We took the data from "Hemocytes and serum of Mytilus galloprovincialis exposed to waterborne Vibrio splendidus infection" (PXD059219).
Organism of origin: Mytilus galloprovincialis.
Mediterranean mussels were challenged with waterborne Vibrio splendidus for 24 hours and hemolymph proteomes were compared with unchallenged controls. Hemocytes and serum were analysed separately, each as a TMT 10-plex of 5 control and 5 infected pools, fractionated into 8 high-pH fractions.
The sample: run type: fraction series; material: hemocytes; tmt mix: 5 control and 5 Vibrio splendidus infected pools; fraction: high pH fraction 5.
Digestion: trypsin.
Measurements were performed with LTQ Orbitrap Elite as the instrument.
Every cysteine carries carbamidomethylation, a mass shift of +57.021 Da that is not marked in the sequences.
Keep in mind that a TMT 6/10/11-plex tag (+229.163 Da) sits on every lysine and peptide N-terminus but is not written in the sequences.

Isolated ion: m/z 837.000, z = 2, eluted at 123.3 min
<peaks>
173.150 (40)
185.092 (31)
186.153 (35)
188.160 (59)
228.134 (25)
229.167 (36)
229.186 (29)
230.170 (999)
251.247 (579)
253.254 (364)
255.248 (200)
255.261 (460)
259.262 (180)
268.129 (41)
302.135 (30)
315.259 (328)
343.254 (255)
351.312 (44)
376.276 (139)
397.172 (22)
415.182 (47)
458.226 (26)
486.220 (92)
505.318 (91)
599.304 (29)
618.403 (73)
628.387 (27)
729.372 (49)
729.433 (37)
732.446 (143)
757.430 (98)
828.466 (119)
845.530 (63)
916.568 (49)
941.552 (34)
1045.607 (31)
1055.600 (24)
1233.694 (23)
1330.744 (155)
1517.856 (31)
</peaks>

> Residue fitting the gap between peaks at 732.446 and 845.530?
Delta = 113.084; match: leucine or isoleucine (L/I) (residue mass 113.084).

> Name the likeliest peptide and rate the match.
LPSTEAINLEK
Reliability: almost certain, 99%

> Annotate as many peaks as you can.
376.276 is y(1), 505.318 is y(2), 618.403 is y(3), 732.446 is y(4), 845.530 is y(5), 916.568 is y(6), 1045.607 is y(7), 1233.694 is y(9), 1330.744 is y(10), 343.254 is b(1), 628.387 is b(4), 757.430 is b(5), 828.466 is b(6), 941.552 is b(7), 1055.600 is b(8), 315.259 is a(1), 729.433 is a(5), 302.135 is internal TEA, 415.182 is internal PSTE, 486.220 is internal PSTEA, 599.304 is internal PSTEAI, 230.170 is cleaved tag

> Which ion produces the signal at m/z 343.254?
m/z 343.254 = b(1); the first residue (L), charge 1+.